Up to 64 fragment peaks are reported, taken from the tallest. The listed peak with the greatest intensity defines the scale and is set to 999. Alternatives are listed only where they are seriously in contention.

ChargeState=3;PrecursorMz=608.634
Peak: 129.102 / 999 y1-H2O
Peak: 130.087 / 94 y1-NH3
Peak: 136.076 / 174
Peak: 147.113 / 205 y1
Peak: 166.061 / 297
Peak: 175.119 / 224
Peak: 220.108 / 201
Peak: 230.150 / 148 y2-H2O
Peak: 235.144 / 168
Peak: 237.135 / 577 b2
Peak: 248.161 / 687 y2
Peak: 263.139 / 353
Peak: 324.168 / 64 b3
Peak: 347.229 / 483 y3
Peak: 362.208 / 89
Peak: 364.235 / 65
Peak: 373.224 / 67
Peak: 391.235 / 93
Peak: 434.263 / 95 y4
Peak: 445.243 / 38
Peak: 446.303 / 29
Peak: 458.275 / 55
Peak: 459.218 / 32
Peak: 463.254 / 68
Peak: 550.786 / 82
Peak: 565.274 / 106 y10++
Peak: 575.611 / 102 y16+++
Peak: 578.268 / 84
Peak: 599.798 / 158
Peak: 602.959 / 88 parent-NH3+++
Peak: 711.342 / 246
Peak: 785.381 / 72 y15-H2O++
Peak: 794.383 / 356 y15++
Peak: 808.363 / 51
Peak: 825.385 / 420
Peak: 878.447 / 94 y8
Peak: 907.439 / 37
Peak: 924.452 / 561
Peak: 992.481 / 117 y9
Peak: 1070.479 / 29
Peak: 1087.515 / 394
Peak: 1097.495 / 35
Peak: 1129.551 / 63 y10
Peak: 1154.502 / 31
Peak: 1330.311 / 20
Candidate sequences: {"VHSAGDKHNSIEDSVTK": "99%"}
Modified residues: none; Chemical formula: C75H122N24O29; Calculated monoisotopic mass: 1822.8810 Da; Explained intensity: 51%; Bonds covered: 10 of 16; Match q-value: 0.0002; Protein's organism: Mus musculus; Observed mass: 1822.880 Da; Order not fixed by the main ion series: A4-K7, S10-D13

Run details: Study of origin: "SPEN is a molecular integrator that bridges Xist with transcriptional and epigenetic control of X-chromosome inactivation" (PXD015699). The sample was prepared from Mus musculus. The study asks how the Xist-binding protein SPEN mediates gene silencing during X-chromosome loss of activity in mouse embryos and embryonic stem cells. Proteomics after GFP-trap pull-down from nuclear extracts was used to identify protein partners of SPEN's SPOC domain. Sample conditions: material: nuclear extract; extract: GFP-trap immunoprecipitate. The proteins were cleaved with trypsin. How were the spectra acquired? On Q Exactive HF-X, using HCD.